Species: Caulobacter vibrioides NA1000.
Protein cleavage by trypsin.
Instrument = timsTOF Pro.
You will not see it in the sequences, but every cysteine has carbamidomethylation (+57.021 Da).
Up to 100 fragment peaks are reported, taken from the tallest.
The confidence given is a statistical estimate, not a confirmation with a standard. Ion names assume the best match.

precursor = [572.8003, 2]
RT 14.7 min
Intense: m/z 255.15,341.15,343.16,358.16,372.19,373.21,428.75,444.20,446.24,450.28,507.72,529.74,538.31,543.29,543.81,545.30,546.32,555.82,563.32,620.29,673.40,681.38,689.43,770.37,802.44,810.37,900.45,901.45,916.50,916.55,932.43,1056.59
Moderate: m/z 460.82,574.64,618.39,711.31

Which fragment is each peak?
y4 446.24
y5 +V 545.30
y6 +K 673.40
y7 +E 802.44
y8 +N 916.50
b3 +DLN 343.16

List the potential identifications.
1. DLNEKVEAAR (99%)